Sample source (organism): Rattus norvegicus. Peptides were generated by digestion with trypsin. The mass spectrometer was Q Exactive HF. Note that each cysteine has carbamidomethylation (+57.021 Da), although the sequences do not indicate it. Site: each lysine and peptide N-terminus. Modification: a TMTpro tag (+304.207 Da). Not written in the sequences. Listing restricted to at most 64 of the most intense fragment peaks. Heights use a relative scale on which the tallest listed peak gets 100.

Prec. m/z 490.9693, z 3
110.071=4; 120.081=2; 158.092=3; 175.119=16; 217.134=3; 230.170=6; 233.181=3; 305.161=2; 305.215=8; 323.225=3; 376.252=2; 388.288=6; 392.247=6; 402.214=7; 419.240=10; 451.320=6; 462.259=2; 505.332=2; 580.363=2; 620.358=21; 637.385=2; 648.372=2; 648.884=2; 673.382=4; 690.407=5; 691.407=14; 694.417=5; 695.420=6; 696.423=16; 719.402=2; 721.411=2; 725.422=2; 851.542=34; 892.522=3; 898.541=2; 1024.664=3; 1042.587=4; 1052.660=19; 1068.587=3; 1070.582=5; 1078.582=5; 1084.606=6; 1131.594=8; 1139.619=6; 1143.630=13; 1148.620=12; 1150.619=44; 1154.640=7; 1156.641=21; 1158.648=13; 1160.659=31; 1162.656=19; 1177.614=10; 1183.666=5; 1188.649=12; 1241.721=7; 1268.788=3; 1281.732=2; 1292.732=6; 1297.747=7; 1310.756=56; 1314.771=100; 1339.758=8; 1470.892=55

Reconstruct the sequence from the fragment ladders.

The precursor m/z of 490.9693 at charge 3+ translates to a neutral mass of 1469.886 Da.

From a start of water plus a proton (19.018), the y ions read from the C-terminal end:
y1 175.119: +156.101 = R
y3 419.240: +244.121 = a gap that fits F + P, or L/I + M (order open)
y4 851.542: +432.302 = K(+304.21)
From the last y ion to the whole peptide (MH+): 619.35 = an unread stretch

Reading the b ions from the N-terminus, with a proton (1.007) as the start:
b1 392.247: +391.240 = S with the terminal +304.21
b2 505.332: +113.085 = L/I
b3 620.358: +115.026 = D
b4 1052.660: +432.302 = K(+304.21)
Whole peptide (MH+, less water) minus the last b ion: 400.22 = an unread stretch

From these steps alone: SLDK<244.121>R. Leu and Ile weigh the same, so both are written L.

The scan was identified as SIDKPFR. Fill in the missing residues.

The gap of 244.121 is PF, calculated 244.121.
The peptide's calculated mass is 1469.885 Da.

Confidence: 99%
Ions assigned:
m/z 175.12: y1
m/z 419.24: y3
m/z 851.54: y4
m/z 392.25: b1
m/z 505.33: b2
m/z 620.36: b3
m/z 1052.66: b4
m/z 158.09: y1-NH3
m/z 305.16: y2-NH3
m/z 402.21: y3-NH3
m/z 1024.66: a4
m/z 1470.89: prec
m/z 120.08: imm. F
m/z 305.22: whole tag